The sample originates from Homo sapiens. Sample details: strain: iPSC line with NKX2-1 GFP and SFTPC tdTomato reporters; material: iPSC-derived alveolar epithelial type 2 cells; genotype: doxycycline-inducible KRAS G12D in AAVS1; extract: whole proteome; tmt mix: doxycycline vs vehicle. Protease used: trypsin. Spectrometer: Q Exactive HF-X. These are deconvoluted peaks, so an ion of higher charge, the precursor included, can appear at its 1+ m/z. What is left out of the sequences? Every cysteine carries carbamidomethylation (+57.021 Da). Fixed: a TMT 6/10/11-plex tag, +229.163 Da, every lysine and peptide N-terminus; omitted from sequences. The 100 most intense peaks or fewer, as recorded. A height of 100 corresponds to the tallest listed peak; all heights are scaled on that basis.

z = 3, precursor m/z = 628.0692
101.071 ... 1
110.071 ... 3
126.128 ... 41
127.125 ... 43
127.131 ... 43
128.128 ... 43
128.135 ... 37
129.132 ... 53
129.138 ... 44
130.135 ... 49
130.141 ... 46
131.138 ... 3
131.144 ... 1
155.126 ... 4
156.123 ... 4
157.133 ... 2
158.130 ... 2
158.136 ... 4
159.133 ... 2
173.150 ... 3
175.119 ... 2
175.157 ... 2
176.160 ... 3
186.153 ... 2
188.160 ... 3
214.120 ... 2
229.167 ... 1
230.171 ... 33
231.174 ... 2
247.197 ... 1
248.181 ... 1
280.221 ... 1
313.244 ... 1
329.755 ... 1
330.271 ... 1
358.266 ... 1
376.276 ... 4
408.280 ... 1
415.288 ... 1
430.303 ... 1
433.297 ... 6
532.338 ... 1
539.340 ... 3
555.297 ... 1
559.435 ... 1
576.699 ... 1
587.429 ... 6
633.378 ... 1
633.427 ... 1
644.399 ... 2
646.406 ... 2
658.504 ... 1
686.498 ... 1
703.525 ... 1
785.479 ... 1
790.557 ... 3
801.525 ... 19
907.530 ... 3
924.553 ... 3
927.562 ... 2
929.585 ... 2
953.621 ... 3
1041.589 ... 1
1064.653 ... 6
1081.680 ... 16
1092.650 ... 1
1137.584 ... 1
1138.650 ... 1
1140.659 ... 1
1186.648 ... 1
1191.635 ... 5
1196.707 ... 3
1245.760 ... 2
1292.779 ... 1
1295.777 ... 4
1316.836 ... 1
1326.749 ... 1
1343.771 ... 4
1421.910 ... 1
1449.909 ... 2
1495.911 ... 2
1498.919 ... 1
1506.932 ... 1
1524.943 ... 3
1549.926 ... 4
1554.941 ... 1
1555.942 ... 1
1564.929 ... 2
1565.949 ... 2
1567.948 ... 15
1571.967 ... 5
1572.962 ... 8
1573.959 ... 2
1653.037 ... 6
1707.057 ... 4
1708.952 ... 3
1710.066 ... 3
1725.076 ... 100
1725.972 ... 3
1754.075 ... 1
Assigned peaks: 101.07 -> imm(Q), 126.13 -> reporter, 127.13 -> reporter, 127.13 -> reporter, 128.13 -> reporter, 128.14 -> reporter, 129.13 -> reporter, 129.14 -> reporter, 130.14 -> reporter, 130.14 -> reporter, 131.14 -> reporter, 131.14 -> reporter, 230.17 -> intact tag, 231.17 -> intact tag isotope, 358.27 -> y_1-H2O, 376.28 -> y_1, 415.29 -> y_2-H2O, 433.30 -> y_2, 559.44 -> a_1, 587.43 -> b_1, 658.50 -> a_2, 686.50 -> b_2, 790.56 -> y_3, 801.53 -> b_3, 929.59 -> b_4, 953.62 -> y_4, 1064.65 -> y_5-NH3, 1081.68 -> y_5, 1092.65 -> b_5, 1196.71 -> y_6, 1295.78 -> y_7, 1421.91 -> a_6, 1449.91 -> b_6, 1506.93 -> b_7
Matches:
  KVDQYKGK	0.99
Modifications: only the fixed ones; Formula: C75[13C]16H152N16[15N]4O21; Calculated monoisotopic mass: 1881.1859 Da; Error: -0.1 ppm; Bonds covered: 7 of 7; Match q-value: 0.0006; Protein match: Thioredoxin domain-containing protein 5 (TXNDC5, Q8NBS9); Species: Homo sapiens; Order not fixed by the main ion series: none